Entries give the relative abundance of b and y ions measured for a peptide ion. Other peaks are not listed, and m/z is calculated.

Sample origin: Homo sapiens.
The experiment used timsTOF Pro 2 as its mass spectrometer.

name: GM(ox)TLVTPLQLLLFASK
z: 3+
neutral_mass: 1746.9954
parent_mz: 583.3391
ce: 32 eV
mzs: [306.1118,452.2504,565.3344,565.3526,619.3120,678.4185,716.3647,829.4488,919.5612,1183.6755,1230.7456]
intensities: [343,762,999,531,502,724,357,536,463,632,391]
assignment: ["b3","y4","y5","y10^2","b6","y6","b7","b8","y8","b11","y11"]

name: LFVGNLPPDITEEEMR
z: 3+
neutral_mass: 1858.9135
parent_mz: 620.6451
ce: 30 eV
mzs: [306.1594,397.6711,435.2020,531.2925,560.2530,564.2446,608.7794,644.3766,665.3214,693.2872,741.4294,794.3349,838.4822,907.4189,953.5091,1066.5931,1119.4987,1216.5514]
intensities: [612,999,353,798,460,553,911,793,906,387,641,710,269,754,343,534,495,411]
assignment: ["y2","y6^2","y3","b5","y9^2","y4","y10^2","b6","y11^2","y5","b7","y6","b8","y7","b9","b10","y9","y10"]

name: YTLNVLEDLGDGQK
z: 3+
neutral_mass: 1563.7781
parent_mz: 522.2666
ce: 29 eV
mzs: [265.1183,275.1714,332.1928,492.2453,504.2412,732.3522,861.3948]
intensities: [656,957,403,536,746,999,259]
assignment: ["b2","y2","y3","b4","y5","y7","y8"]

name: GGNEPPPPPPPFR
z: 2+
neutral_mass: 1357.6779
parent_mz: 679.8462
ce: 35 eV
mzs: [419.2401,455.1885,516.2929,649.2940,710.3984,807.4512,904.5040,1001.5567]
intensities: [329,748,999,728,329,677,677,548]
assignment: ["y3","b5","y4","b7","y6","y7","y8","y9"]

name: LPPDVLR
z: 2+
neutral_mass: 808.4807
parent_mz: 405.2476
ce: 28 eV
mzs: [288.2030,308.1969,387.2714,423.2238,502.2984,599.3511,635.3763,696.4039]
intensities: [226,22,224,364,285,999,311,199]
assignment: ["y2","b3","y3","b4","y4","y5","b6","y6"]

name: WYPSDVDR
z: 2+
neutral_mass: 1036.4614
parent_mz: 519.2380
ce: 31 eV
mzs: [350.1499,389.2143,447.2027,504.2412,591.2733,688.3260,851.3893]
intensities: [256,117,117,207,265,999,75]
assignment: ["b2","y3","b3","y4","y5","y6","y7"]

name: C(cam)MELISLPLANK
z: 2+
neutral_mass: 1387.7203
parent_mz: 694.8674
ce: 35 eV
mzs: [261.1557,421.1210,534.2051,542.3297,647.2891,655.4138,734.3212,742.4457,847.4052,855.5298,968.6139,1097.6565]
intensities: [746,613,212,895,364,141,382,999,646,397,579,264]
assignment: ["y2","b3","b4","y5","b5","y6","b6","y7","b7","y8","y9","y10"]

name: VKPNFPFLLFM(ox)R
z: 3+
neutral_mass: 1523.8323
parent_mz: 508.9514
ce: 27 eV
mzs: [325.2234,469.2228,582.3068,695.3909,830.4559,939.5121]
intensities: [459,290,999,674,384,437]
assignment: ["b3","y3","y4","y5","b7","y7"]

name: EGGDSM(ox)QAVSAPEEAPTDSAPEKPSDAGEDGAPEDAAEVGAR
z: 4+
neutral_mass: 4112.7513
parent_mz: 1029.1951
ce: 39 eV
mzs: [507.7462,788.3897,792.2828,891.3513,907.3954,978.3833,1014.4850,1049.4204,1355.6074]
intensities: [999,698,822,633,780,562,490,520,503]
assignment: ["y10^2","y8","b8","b9","y19^2","b10","y10","b11","y28^2"]

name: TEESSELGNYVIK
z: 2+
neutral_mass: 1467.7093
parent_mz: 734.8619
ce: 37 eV
mzs: [231.0975,260.1969,359.2653,360.1401,522.3286,534.2042,636.3715,663.2468,693.3930,776.3309,806.4771,935.5197,1022.5517,1109.5837,1110.4586,1238.6263]
intensities: [384,189,196,284,250,140,163,157,999,170,263,315,294,168,23,183]
assignment: ["b2","y2","y3","b3","y4","b5","y5","b6","y6","b7","y7","y8","y9","y10","b10","y11"]

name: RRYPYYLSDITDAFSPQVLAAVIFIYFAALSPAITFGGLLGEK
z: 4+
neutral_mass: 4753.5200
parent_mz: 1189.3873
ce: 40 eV
mzs: [616.3665,820.4564,924.9494,1289.7100,1291.7352,1402.7941]
intensities: [999,919,825,869,615,449]
assignment: ["y6","y8","b15^2","y13","y25^2","y14"]

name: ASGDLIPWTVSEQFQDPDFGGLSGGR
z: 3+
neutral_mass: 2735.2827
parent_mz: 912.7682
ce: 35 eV
mzs: [444.2089,546.2994,557.2930,941.4727,1090.5059]
intensities: [787,999,878,560,734]
assignment: ["b5","y6","b6","b9","y20^2"]

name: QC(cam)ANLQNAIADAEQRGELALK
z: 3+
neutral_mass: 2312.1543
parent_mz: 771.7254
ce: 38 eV
mzs: [289.0965,587.2606,742.9070,799.9285,829.3621,863.9578,914.5418,1114.6215,1300.6855]
intensities: [625,707,836,999,362,940,485,58,579]
assignment: ["b2","b5","y14^2","y15^2","b7","y16^2","y8","y10","y12"]

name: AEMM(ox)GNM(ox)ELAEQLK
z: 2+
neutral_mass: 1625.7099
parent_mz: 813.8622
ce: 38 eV
mzs: [260.1969,332.1275,388.2554,479.1629,517.2980,588.3351,650.2272,701.4192,797.2626,830.4618,926.3052,977.4972,1091.5402,1148.5616,1239.4690,1295.5970]
intensities: [444,827,732,611,848,575,605,308,464,999,494,575,525,409,373,419]
assignment: ["y2","b3","y3","b4","y4","y5","b6","y6","b7","y7","b8","y8","y9","y10","b11","y11"]